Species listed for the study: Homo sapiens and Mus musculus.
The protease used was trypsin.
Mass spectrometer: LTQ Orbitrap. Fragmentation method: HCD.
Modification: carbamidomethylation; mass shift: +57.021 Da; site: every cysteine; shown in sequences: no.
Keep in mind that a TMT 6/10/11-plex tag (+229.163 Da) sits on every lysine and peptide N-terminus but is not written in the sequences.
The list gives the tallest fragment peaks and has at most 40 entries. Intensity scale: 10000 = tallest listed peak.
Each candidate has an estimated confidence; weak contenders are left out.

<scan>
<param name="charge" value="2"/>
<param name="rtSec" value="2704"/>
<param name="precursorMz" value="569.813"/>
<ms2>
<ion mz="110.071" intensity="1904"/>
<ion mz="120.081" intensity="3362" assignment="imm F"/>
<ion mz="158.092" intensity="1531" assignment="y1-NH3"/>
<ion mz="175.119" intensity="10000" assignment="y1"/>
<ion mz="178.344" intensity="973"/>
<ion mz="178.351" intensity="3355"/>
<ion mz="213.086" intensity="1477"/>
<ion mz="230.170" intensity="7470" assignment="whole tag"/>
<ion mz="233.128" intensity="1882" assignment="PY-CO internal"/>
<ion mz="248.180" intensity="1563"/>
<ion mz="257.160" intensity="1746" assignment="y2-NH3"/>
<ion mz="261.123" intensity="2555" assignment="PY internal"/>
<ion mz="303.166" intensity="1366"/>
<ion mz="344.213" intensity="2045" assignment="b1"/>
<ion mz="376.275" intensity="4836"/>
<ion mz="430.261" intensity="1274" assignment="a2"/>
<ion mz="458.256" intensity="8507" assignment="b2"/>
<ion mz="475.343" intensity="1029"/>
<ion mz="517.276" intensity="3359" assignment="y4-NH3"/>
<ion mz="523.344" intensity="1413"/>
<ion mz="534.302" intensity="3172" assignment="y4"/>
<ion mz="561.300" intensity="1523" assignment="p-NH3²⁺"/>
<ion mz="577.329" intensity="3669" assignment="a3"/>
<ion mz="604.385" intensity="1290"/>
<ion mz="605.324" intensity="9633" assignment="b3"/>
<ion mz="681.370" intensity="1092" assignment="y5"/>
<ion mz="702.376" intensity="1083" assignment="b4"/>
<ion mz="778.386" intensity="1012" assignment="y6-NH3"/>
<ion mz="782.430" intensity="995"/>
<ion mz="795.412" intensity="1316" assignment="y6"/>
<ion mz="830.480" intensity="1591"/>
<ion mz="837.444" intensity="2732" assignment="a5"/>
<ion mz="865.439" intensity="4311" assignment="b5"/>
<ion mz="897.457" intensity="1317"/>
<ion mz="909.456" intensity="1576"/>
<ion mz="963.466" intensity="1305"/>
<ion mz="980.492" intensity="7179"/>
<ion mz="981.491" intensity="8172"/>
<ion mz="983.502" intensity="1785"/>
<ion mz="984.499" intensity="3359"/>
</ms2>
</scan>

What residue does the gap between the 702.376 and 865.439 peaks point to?
The spacing of 163.063 matches tyrosine (Y), whose residue mass is 163.063.

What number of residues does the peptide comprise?
Length: 7 residues.

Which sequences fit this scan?
NNFPYVR
Assignment confidence: 99%
Lower-ranked matches: none

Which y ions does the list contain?
y1, y4, y5 and y6.